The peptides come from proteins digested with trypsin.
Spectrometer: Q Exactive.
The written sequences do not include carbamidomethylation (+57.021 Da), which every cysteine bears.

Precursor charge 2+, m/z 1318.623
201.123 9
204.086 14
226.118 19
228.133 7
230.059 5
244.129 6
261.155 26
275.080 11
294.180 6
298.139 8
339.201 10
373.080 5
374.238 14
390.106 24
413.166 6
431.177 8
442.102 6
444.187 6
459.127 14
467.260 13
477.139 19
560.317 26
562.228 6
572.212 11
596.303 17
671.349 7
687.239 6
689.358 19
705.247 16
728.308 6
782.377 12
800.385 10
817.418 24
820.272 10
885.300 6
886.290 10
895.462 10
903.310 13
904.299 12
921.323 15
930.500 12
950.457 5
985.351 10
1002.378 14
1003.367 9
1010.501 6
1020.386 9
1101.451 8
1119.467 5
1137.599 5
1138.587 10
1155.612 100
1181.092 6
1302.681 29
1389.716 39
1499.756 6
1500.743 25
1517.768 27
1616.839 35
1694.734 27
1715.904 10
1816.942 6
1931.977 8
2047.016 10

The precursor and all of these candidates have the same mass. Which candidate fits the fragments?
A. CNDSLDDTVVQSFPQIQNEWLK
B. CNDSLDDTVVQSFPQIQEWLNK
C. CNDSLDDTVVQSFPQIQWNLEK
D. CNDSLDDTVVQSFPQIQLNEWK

Pick B, CNDSLDDTVVQSFPQIQEWLNK. For the b and y ions, the match counts are 20 for A, 23 for B, 20 for C and 20 for D.

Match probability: 0.99
Fragment annotation:
1155.612 → y9
1389.716 → y11
1616.839 → y13
1302.681 → y10
1517.768 → y12
261.155 → y2
560.317 → y4
1500.743 → y12-NH3
817.418 → y6
390.106 → b3
477.139 → b4
689.358 → y5
226.118 → PQ internal
596.303 → PQIQE internal
705.247 → b6
921.323 → b8
1002.378 → b9-H2O
459.127 → b4-H2O
374.238 → y3
903.310 → b8-H2O
467.260 → PQIQ internal
782.377 → PQIQEW internal
930.500 → y7
904.299 → b8-NH3
275.080 → b2
572.212 → b5-H2O
800.385 → y6-NH3
1715.904 → y14
820.272 → b7
339.201 → PQI internal
2047.016 → y17
1138.587 → y9-NH3
1003.367 → b9-NH3
1020.386 → b9
201.123 → SL internal
431.177 → DSLD internal
1101.451 → b10-H2O
1931.977 → y16
671.349 → y5-H2O
228.133 → VQ internal
1816.942 → y15
444.187 → QEW internal
1499.756 → y12-H2O
244.129 → y2-NH3
687.239 → b6-H2O
1137.599 → y9-H2O
373.080 → b3-NH3
1119.467 → b10